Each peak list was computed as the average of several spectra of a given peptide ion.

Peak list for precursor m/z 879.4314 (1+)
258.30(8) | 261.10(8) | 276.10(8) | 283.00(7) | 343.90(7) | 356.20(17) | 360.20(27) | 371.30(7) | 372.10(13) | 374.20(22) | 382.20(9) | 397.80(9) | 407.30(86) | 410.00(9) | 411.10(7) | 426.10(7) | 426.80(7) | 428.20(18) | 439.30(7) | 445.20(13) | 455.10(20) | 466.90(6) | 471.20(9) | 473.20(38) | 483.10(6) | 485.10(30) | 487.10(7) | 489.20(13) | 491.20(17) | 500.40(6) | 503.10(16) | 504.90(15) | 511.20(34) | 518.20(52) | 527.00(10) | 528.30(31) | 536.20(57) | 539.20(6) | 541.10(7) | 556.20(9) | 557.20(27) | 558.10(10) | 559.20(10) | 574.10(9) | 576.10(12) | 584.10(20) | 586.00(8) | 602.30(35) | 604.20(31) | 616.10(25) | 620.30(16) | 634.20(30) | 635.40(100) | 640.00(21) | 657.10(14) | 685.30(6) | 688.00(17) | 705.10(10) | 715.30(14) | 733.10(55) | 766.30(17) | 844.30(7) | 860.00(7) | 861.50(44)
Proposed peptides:
#1 LMVEMEK - very strong
Chemical formula: C37H66N8O12S2
Calculated mass: 878.4242 Da
Explained intensity: 39%
Cleavages seen: 5 of 6
Protein: Creatine kinase M-type (CKM, P06732)
Order taken from the database: E6-K7
Matched peaks: y2 276.10, y3 407.30, a4 445.20, b4-H2O 455.10, b4 473.20, y4-H2O 518.20, y4 536.20, b5 604.20, y5 635.40, b6-H2O 715.30, y6 766.30, precursor-H2O 861.50

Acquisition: Sampled organism(s): Homo sapiens. Fragmentation used: CID. Low-resolution MS/MS; allow 0.5 m/z on fragment masses.